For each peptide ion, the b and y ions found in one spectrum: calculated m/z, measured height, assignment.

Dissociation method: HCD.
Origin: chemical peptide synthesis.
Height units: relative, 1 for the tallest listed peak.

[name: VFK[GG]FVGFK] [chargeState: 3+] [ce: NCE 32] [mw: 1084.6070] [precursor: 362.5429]
147.113  0.810 = y1;
247.144  0.260 = b2;
294.181  0.310 = y2;
351.203  1.000 = y3;
450.271  0.490 = y4;
489.282  0.210 = b3;
597.340  0.550 = y5;
636.350  0.060 = b4;
839.477  0.040 = y6

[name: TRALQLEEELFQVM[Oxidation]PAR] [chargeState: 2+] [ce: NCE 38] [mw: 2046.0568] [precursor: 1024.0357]
175.119  1.000 = y1;
258.156  0.400 = b2;
329.193  0.177 = b3;
343.209  0.965 = y3;
442.277  0.259 = b4;
471.256  0.059 = b8++;
490.244  0.047 = y4;
535.777  0.224 = b9++;
570.336  0.282 = b5;
589.313  0.035 = y5;
592.320  0.047 = b10++;
665.854  0.035 = b11++;
683.420  0.141 = b6;
779.417  0.047 = b13++;
812.462  0.577 = b7;
941.505  0.529 = b8;
1070.548  0.871 = b9;
1106.566  0.047 = y9;
1183.632  0.447 = b10;
1330.700  0.400 = b11;
1458.759  0.341 = b12;
1557.827  0.212 = b13

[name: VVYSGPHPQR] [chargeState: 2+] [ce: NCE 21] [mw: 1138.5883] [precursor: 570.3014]
199.144  0.260 = b2;
362.207  0.060 = b3;
389.701  0.120 = y7++;
400.230  0.380 = y3;
471.233  1.000 = y8++;
506.261  0.060 = b5;
520.767  0.160 = y9++;
634.342  0.180 = y5;
691.363  0.230 = y6;
740.373  0.290 = b7;
778.395  0.190 = y7;
941.459  0.560 = y8;
965.484  0.060 = b9

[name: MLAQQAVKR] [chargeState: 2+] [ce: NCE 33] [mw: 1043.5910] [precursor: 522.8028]
175.119  0.260 = y1;
245.132  0.340 = b2;
303.214  0.070 = y2;
316.169  0.100 = b3;
365.222  0.040 = y6++;
400.741  0.350 = y7++;
402.282  0.060 = y3;
444.228  0.030 = b4;
457.283  0.230 = y8++;
473.319  0.230 = y4;
572.286  0.020 = b5;
601.378  0.390 = y5;
729.437  0.390 = y6;
800.474  1.000 = y7;
913.558  0.160 = y8